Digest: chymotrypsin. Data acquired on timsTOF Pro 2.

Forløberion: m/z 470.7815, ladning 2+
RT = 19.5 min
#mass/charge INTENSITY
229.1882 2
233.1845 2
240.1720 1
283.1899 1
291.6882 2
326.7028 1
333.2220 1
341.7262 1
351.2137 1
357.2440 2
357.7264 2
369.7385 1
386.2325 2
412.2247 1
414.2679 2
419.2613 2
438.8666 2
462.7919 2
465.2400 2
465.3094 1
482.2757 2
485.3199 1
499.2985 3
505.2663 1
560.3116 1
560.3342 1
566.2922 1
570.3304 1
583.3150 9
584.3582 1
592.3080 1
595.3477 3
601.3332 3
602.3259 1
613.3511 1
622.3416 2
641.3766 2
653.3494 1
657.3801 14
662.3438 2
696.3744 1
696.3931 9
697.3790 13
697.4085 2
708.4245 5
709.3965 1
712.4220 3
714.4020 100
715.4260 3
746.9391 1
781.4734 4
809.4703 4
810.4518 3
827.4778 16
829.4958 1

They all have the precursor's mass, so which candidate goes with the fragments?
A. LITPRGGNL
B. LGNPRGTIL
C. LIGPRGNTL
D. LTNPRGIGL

The answer is C. How many b and y ions match? 4 for A, 4 for B, 6 for C and 2 for D.

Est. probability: 99%
Fragment ions:
y5	560.3116
y6	657.3801
y7	714.4020
y8	827.4778
b7	708.4245
b8	809.4703
y7-H2O	696.3744
y7-NH3	697.3790
y8-NH3	810.4518
a8	781.4734